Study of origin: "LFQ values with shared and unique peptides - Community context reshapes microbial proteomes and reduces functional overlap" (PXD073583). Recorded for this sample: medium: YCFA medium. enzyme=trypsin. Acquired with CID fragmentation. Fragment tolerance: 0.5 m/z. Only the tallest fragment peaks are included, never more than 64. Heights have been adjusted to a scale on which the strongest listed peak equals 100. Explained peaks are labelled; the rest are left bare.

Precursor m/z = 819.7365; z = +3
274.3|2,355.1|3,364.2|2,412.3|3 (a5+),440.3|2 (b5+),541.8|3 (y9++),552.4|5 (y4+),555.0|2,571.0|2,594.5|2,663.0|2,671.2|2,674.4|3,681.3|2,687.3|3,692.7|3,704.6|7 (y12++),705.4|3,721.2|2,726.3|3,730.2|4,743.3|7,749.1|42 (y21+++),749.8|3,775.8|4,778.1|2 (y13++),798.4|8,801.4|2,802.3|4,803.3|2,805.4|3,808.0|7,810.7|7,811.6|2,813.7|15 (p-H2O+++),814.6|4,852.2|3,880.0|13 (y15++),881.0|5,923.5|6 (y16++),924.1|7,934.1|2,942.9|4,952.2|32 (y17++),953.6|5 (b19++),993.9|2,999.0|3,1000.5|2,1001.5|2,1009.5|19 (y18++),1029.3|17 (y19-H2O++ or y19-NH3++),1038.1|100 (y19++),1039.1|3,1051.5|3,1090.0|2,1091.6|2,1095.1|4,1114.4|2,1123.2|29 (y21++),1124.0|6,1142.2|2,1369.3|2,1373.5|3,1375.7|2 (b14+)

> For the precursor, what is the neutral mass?
The neutral mass is 2456.188 Da, from (m/z − 1.00728) × 3.

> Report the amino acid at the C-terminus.
Lysine, symbol K.

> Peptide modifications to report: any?
Yes, record oxidation on M10.

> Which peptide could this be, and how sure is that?
VIGIGDGSGM(ox)FPIDSSIKDYNQK [0.99]

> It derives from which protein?
Sugar (Pentulose or hexulose) kinase (SAMN02745229_00879, A0A1M5V5E9, Butyrivibrio fibrisolvens), residues 173 to 195.